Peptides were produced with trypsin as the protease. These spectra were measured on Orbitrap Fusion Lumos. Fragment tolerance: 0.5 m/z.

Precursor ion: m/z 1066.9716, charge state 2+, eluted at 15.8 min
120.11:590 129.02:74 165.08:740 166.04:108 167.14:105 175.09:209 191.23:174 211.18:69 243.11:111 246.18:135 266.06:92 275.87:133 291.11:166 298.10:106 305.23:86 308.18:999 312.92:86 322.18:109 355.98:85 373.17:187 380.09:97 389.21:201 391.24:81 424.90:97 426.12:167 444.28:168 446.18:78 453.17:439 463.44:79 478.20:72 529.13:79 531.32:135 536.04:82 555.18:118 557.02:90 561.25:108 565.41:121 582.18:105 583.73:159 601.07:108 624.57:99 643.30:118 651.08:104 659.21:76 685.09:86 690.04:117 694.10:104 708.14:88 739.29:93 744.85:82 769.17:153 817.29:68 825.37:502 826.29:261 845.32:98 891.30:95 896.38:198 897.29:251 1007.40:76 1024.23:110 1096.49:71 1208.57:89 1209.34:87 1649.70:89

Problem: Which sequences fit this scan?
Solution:
#1 FC(+57.02)IDNGAM(+15.99)IAQAGWEMFR (confident)

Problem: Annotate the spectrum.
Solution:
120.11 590 unassigned
129.02 74 unassigned
165.08 740 unassigned
166.04 108 unassigned
167.14 105 unassigned
175.09 209 y1+
191.23 174 unassigned
211.18 69 unassigned
243.11 111 unassigned
246.18 135 unassigned
266.06 92 unassigned
275.87 133 unassigned
291.11 166 b2-NH3+
298.10 106 unassigned
305.23 86 y2-NH3+
308.18 999 b2+
312.92 86 unassigned
322.18 109 y2+
355.98 85 unassigned
373.17 187 unassigned
380.09 97 unassigned
389.21 201 unassigned
391.24 81 unassigned
424.90 97 unassigned
426.12 167 unassigned
444.28 168 unassigned
446.18 78 unassigned
453.17 439 y3+
463.44 79 unassigned
478.20 72 unassigned
529.13 79 unassigned
531.32 135 unassigned
536.04 82 unassigned
555.18 118 unassigned
557.02 90 unassigned
561.25 108 unassigned
565.41 121 unassigned
582.18 105 y4+
583.73 159 unassigned
601.07 108 unassigned
624.57 99 unassigned
643.30 118 unassigned
651.08 104 unassigned
659.21 76 unassigned
685.09 86 unassigned
690.04 117 unassigned
694.10 104 unassigned
708.14 88 unassigned
739.29 93 unassigned
744.85 82 unassigned
769.17 153 unassigned
817.29 68 unassigned
825.37 502 y6+
826.29 261 y6+ iso1
845.32 98 unassigned
891.30 95 unassigned
896.38 198 y7+
897.29 251 a8+
1007.40 76 y8-NH3+
1024.23 110 unassigned
1096.49 71 unassigned
1208.57 89 y10+
1209.34 87 unassigned
1649.70 89 unassigned

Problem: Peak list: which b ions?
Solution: b2.

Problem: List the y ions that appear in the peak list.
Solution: y1, y2, y3, y4, y6, y7 and y10.

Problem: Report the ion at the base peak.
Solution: Peak m/z 308.18 -> b2+: the first 2 residues (FC), charge 1+.

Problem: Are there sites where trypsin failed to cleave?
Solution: No site was missed.